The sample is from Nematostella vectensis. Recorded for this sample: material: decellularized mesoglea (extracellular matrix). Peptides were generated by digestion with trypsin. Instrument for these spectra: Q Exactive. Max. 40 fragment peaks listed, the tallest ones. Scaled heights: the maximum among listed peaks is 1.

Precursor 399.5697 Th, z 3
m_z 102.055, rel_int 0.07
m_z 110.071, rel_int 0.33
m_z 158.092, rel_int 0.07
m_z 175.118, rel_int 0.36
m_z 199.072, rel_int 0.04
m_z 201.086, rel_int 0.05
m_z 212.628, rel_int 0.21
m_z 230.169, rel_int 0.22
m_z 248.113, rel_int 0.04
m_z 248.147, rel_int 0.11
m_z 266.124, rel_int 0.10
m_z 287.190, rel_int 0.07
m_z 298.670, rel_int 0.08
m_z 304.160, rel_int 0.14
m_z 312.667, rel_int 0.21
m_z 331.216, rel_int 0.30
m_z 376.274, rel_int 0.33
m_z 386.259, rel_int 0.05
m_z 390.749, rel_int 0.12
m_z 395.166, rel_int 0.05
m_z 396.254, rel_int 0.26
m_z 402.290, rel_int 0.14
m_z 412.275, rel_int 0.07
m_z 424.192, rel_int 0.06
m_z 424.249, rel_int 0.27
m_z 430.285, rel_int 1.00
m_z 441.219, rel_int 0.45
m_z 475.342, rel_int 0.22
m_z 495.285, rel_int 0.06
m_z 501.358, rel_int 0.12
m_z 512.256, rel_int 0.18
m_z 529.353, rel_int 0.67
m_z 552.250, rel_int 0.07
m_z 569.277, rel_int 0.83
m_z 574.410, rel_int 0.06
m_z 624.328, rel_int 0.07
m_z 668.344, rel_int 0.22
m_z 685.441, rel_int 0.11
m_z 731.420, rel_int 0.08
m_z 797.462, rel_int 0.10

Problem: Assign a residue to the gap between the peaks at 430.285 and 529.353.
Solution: The spacing comes out at 99.068. That corresponds to valine (V), residue mass 99.068.

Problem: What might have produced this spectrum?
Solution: [TMT6plex]-TVVVGAHER (very high)

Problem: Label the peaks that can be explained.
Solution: y_1+ at 175.118, y_2+ at 304.160, y_3+ at 441.219, y_4+ at 512.256, y_5+ at 569.277, y_6+ at 668.344, b_1+ at 331.216, b_2+ at 430.285, b_3+ at 529.353, b_5+ at 685.441, y_1-NH3+ at 158.092, y_3-NH3+ at 424.192, y_5-NH3+ at 552.250, b_2-H2O+ at 412.275, a_2+ at 402.290, a_3+ at 501.358, int GAH at 266.124, int GAHE at 395.166, immonium E at 102.055, immonium H at 110.071, tag ion at 230.169